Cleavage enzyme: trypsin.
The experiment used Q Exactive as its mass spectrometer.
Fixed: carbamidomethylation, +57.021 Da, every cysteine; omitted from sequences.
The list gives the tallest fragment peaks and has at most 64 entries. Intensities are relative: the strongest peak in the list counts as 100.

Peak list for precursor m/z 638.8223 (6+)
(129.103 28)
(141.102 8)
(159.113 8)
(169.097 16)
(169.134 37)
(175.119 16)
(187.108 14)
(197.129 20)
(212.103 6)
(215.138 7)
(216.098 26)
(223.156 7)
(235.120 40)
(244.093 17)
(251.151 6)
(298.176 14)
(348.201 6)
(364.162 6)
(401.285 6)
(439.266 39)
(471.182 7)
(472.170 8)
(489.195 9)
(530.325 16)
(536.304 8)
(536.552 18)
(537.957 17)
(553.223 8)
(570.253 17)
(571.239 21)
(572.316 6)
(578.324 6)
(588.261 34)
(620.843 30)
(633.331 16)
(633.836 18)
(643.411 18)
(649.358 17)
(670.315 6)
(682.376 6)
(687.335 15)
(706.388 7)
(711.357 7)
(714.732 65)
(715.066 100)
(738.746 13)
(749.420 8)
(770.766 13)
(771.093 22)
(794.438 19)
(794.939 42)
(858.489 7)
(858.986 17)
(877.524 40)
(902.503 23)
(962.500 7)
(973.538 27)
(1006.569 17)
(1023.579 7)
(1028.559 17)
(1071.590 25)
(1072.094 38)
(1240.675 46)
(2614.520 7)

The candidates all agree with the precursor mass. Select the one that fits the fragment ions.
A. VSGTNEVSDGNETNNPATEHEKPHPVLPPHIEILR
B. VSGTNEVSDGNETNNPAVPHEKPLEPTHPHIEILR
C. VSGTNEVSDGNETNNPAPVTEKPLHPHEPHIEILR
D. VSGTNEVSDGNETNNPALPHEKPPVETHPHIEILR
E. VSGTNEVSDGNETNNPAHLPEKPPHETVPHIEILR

Candidate C.

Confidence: near certain
Interpreted peaks: a2 = 159.113; b2-H2O = 169.097; int(PV-CO) = 169.134; y1 = 175.119; b2 = 187.108; int(PV) = 197.129; int(NP) = 212.103; int(TN) = 216.098; int(LH-CO) = 223.156; int(HP) = 235.120; int(NE) = 244.093; int(LH) = 251.151; int(PVT) = 298.176; int(PLH) = 348.201; int(PHE) = 364.162; y3 = 401.285; y7 2+ = 439.266; y4 = 530.325; b6-H2O = 570.253; b6-NH3 = 571.239; y9 2+ = 572.316; b6 = 588.261; y10 2+ = 620.843; y5 = 643.411; y16 3+ = 649.358; y17 3+ = 682.376; b7 = 687.335; int(PLHPHE) = 711.357; y18 3+ = 714.732; y18 3+ M+1 = 715.066; y20 3+ = 770.766; y20 3+ M+1 = 771.093; y13 2+ = 794.438; y14 2+ = 858.489; y7 = 877.524; y16 2+ = 973.538; y8 = 1006.569; y18 2+ = 1071.590; y18 2+ M+1 = 1072.094; y10 = 1240.675